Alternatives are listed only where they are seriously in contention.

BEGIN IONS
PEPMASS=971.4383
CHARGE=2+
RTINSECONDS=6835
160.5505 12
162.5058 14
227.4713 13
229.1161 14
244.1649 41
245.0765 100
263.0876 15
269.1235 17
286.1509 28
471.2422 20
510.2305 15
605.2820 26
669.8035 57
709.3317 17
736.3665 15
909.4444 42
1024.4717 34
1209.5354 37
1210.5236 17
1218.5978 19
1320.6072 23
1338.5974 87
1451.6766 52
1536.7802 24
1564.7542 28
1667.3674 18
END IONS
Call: ERPYYTVDGQEILDED - very high
PTMs: none; Chemical formula: C84H124N20O33; Calculated mass: 1940.8640 Da; Explained intensity: 68%; Backbone bonds with an ion: 9 of 15; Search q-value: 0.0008; Source protein: Carbamoyl phosphate synthase large chain, N-terminal section (carB1, O67869); Position in protein: 542-557; Precursor neutral mass: 1940.862 Da
Annotated peaks: 245.0765 = y2-H2O, 1338.5974 = b11, 669.8035 = b11 2+, 1451.6766 = b12, 909.4444 = b7, 1024.4717 = b8, 1564.7542 = b13, 286.1509 = b2, 605.2820 = b10 2+, 471.2422 = internal-EILD, 269.1235 = b2-NH3, 709.3317 = b5, 263.0876 = y2, 229.1161 = internal-LD

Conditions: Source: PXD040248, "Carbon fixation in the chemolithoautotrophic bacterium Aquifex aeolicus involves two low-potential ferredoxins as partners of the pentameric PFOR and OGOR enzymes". The specimen is from Aquifex aeolicus. The sample: strain: VF5; material: cells; medium: SME mineral medium with thiosulfate under H2/CO2; time: late exponential phase; extract: total protein extract (5% SDS), S-Trap digestion. Peptides were generated by digestion with trypsin. Instrument = Q Exactive; fragmentation = HCD.